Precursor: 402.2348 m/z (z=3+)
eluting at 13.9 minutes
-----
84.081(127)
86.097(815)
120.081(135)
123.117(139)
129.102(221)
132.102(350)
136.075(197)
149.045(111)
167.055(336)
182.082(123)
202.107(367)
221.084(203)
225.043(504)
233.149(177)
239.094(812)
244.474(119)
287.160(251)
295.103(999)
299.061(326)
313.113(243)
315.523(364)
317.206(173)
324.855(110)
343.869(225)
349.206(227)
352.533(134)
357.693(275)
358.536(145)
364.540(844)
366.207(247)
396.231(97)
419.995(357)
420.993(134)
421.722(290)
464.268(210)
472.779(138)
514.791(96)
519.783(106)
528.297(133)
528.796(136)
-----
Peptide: RRFRDQLTL
Estimated confidence: likely
Other contenders: KTSTRPTLSTI (unlikely)
Different peptides fit this precursor.
Peak identities under the best match:
  86.097 L/I immonium
  120.081 F immonium
  132.102 y1
  233.149 y2
  357.693 b5-NH3²⁺
  366.207 b5²⁺
  396.231 prec-H2O³⁺
  421.722 b6-NH3²⁺
  528.297 b8-H2O²⁺
  528.796 b8-NH3²⁺

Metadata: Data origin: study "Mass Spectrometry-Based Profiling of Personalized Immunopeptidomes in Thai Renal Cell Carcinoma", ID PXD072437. The origin of the sample is Homo sapiens. Immunopeptidomes of renal cell carcinoma tumours from 13 patients were profiled to find tumour-specific HLA class I ligands and neoantigens. Patient exome sequencing gave personalised protein databases. Peptides were identified by database search and de novo sequencing, and each tumour's peptides were fractionated and run as a fraction series. Sample details: material: kidney tumour tissue; clinical group: renal cell carcinoma; extract: HLA class I immunopeptides (W6/32 immunoprecipitation); fraction: 3. The peptides were measured without protease digestion. Source instrument: Q Exactive HF.